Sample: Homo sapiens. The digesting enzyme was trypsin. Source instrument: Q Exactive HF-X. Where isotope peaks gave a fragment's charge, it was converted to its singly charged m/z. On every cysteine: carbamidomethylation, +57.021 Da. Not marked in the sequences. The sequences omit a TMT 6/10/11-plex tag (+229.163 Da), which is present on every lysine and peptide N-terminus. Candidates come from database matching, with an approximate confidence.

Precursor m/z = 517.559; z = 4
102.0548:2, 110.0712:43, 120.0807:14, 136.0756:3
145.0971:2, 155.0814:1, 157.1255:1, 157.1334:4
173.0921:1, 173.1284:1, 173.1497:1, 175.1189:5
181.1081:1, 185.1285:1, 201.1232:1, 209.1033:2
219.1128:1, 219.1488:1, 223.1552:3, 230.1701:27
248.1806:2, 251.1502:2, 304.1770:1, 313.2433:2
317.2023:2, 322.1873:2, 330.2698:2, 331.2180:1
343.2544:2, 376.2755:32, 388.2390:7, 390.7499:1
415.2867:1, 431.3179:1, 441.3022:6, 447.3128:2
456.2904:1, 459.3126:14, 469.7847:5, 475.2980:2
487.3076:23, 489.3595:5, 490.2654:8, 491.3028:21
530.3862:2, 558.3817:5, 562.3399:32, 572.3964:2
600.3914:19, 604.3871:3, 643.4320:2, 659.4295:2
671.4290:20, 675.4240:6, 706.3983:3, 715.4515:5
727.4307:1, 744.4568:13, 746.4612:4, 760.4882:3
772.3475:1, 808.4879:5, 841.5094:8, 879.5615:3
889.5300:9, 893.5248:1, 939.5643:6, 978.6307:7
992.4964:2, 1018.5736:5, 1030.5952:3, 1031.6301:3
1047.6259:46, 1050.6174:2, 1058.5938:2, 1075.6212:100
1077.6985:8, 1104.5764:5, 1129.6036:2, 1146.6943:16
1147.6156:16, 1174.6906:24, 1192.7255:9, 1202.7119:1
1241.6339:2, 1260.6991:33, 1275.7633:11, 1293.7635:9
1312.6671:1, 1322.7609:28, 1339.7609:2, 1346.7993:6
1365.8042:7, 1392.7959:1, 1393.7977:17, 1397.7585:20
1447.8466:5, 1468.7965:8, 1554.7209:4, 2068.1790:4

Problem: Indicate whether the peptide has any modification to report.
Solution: None.

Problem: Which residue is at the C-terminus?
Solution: That is lysine (K).

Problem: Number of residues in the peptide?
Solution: The peptide has 15 residues.

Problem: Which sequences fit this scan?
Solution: SLGTRPPHVFAIADK (very strong, 99%)

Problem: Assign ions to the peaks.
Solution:
110.07,immonium H
120.08,immonium F
157.13,int(AI-CO)
185.13,int(AI)
219.11,int(FA)
230.17,intact tag
317.20,b1
376.28,y1
459.31,a3
469.78,b7 2+
487.31,b3
491.30,y2
562.34,y3
675.42,y4
727.43,b5-NH3
744.46,b5
746.46,y5
841.51,b6
893.52,y6
1047.63,a8
1058.59,b8-NH3
1075.62,b8
1146.69,a9
1174.69,b9
1392.80,b11

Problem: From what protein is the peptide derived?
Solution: Unconventional myosin-VI (MYO6, Q9UM54), residues 119 to 133.